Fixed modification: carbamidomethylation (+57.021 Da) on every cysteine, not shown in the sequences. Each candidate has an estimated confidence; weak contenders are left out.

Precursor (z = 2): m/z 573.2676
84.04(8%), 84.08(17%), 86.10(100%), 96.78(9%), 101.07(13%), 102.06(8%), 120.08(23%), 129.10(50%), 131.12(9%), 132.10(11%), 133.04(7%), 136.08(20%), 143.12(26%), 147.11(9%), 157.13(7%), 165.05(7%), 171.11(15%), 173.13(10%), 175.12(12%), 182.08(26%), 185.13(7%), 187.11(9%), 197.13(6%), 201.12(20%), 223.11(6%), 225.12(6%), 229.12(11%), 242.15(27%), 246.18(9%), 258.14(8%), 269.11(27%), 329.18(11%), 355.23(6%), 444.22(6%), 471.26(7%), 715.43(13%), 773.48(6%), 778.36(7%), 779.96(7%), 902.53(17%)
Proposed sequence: NKDIFCVSY (prob. 80%)
Measured neutral mass: 1144.521 Da
Fragment matches:
84.04(8%) (n/a), 84.08(17%) (immonium K-NH3), 86.10(100%) (immonium L/I), 96.78(9%) (n/a), 101.07(13%) (n/a), 102.06(8%) (n/a), 120.08(23%) (immonium F), 129.10(50%) (n/a), 131.12(9%) (n/a), 132.10(11%) (n/a), 133.04(7%) (immonium C(cam)), 136.08(20%) (immonium Y), 143.12(26%) (n/a), 147.11(9%) (n/a), 157.13(7%) (n/a), 165.05(7%) (n/a), 171.11(15%) (n/a), 173.13(10%) (n/a), 175.12(12%) (n/a), 182.08(26%) (y1+), 185.13(7%) (n/a), 187.11(9%) (n/a), 197.13(6%) (n/a), 201.12(20%) (n/a), 223.11(6%) (n/a), 225.12(6%) (n/a), 229.12(11%) (n/a), 242.15(27%) (n/a), 246.18(9%) (n/a), 258.14(8%) (n/a), 269.11(27%) (y2+), 329.18(11%) (n/a), 355.23(6%) (n/a), 444.22(6%) (n/a), 471.26(7%) (b4+), 715.43(13%) (n/a), 773.48(6%) (n/a), 778.36(7%) (b6+), 779.96(7%) (n/a), 902.53(17%) (n/a)

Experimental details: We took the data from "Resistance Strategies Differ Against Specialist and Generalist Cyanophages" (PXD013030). Recorded for this sample: organism: Synechococcus; treatment: cyanophage infection. The sample was digested using trypsin. The spectra come from Q Exactive, and fragmentation was by HCD.